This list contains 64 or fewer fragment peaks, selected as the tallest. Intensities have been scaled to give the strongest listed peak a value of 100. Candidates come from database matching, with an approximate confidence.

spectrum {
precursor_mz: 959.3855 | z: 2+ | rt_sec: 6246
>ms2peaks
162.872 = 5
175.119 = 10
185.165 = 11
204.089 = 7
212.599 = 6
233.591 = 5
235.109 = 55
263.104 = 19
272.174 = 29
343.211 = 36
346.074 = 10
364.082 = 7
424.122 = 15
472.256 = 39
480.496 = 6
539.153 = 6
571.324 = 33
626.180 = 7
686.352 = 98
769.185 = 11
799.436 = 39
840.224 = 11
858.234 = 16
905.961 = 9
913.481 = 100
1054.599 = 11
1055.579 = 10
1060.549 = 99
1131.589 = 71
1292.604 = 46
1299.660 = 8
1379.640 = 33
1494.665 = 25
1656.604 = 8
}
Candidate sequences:
  DFC(cm)DSC(cm)AFNIDVEAPR (99%)
Modified residues: carboxymethylation on C3 and carboxymethylation on C6 | Matched intensity: 91% | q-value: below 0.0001 | Measured neutral mass: 1916.756 Da | Stretches of unproven order: D1-F2
Fragment matches:
m/z 913.481: y8
m/z 1060.549: y9
m/z 686.352: y6
m/z 1131.589: y10
m/z 235.109: a2
m/z 1292.604: y11
m/z 472.256: y4
m/z 799.436: y7
m/z 343.211: y3
m/z 571.324: y5
m/z 1379.640: y12
m/z 272.174: y2
m/z 1494.665: y13
m/z 263.104: b2
m/z 858.234: b7
m/z 424.122: b3
m/z 840.224: b7-H2O
m/z 769.185: b6-H2O
m/z 346.074: int. C(cm)DS-H2O
m/z 175.119: y1
m/z 626.180: b5
m/z 364.082: int. C(cm)DS
m/z 539.153: b4

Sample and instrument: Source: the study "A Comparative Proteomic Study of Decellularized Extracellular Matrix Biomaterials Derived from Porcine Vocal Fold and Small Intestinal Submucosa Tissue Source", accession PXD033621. Organism of origin: Sus scrofa. Cleaved with trypsin. Data were collected on Orbitrap Fusion.